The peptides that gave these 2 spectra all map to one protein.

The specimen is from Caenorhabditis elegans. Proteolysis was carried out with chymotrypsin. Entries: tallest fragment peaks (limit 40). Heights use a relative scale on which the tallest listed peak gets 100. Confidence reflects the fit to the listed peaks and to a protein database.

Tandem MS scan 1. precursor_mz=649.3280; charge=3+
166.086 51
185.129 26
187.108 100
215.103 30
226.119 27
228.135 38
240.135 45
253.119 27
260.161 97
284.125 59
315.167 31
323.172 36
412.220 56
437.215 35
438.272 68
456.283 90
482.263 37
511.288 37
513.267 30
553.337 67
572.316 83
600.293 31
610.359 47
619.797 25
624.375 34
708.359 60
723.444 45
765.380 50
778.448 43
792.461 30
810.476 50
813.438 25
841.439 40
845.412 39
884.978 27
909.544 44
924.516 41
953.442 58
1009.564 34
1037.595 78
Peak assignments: {"a2": 187.108, "b4": 456.283, "b4-H2O": 438.272, "b5": 553.337, "y6": 708.359, "internal GPE": 284.125, "y9": 953.442, "internal GPEK": 412.220, "y1": 166.086, "y7": 765.380, "b7": 778.448, "y4": 482.263, "internal PPQ": 323.172, "internal PPQN": 437.215, "b2": 215.103, "y2": 253.119}
Best candidate: DVKLPPQNTGMGPEKTSF (99%)

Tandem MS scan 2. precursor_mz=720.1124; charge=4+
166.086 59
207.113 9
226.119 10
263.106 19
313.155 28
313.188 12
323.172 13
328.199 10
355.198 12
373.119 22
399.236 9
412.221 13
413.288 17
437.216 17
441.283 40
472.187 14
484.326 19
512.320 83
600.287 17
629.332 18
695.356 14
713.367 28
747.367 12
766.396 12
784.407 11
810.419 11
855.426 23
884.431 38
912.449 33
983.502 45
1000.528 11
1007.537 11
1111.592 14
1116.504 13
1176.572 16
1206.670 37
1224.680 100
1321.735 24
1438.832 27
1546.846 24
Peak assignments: {"b12": 1224.680, "b6": 512.320, "y1": 166.086, "b10": 983.502, "b5": 441.283, "b9": 884.431, "b12-H2O": 1206.670, "y8": 912.449, "y2": 313.155, "internal PC[+57.0215]DVKL": 713.367, "b15": 1546.846, "b13": 1321.735, "y7": 855.426, "internal PC[+57.0215]D": 373.119, "a6": 484.326, "y5": 629.332, "internal PPQN": 437.216, "a5": 413.288, "internal PC[+57.0215]DVK": 600.287, "b11": 1111.592, "internal PC[+57.0215]DV": 472.187, "internal GPEK": 412.221, "y10": 1116.504, "internal PPQ": 323.172, "internal AGAI": 313.188, "internal PEK": 355.198, "b4": 328.199, "internal PQ": 226.119}
Best candidate: KAGAIAPC[+57.0215]DVKLPPQNTGM[+15.9949]GPEKTSFF (99%)

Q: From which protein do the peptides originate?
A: Large ribosomal subunit protein uL10 (rplp-0, Q93572).

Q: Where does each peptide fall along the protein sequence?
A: KAGAIAPCDVKLPPQNTGMGPEKTSFF (112-138), DVKLPPQNTGMGPEKTSF (120-137).

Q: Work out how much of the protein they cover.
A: 27/312 residues (9%).